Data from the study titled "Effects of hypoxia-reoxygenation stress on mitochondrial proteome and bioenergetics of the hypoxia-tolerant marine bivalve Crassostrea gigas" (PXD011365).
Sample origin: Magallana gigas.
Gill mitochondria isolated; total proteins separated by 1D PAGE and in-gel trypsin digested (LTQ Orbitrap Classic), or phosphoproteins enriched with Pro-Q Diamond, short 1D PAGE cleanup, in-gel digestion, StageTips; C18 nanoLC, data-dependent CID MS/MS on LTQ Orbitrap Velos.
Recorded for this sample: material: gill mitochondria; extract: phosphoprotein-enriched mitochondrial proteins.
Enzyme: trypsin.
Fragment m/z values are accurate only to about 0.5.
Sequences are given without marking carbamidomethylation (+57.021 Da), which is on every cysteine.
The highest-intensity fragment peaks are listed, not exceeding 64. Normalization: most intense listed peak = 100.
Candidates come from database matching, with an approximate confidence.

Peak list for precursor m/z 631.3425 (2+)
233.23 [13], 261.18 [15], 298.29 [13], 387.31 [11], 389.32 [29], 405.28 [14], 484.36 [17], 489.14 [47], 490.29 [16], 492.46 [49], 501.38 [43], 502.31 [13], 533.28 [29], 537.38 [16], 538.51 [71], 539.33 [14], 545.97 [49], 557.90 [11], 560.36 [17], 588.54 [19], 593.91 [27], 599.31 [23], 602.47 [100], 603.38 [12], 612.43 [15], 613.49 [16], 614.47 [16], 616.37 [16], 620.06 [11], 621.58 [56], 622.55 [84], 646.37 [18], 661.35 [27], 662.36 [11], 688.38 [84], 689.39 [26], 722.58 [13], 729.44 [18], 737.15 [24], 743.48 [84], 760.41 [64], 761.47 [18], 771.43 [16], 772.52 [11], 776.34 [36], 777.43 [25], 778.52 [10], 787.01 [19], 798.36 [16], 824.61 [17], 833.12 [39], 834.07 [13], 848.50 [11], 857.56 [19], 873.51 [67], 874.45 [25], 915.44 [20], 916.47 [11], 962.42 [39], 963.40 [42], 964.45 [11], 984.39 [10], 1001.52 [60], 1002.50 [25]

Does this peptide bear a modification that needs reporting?
No, there is none to report.

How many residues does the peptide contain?
Residues: 10.

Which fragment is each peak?
233.23: a2
261.18: b2
389.32: b3
405.28: y3
484.36: b4-H2O
501.38: y8++
502.31: b4
533.28: y4
557.90: y9++
599.31: b5-NH3
616.37: b5
622.55: precursor-H2O++
646.37: y5
729.44: b6
760.41: y6
761.47: y6 13C
857.56: b7
873.51: y7
874.45: y7 13C
1001.52: y8
1002.50: y8 13C

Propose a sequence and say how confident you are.
#1 FLQINLQEEK (prob. 0.99)

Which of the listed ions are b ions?
b2, b3, b4, b5, b6 and b7.

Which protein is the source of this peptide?
Sodium/hydrogen exchanger (A0A8W8IUP2), residues 486 to 495; it is shared, with other genes numbering 1.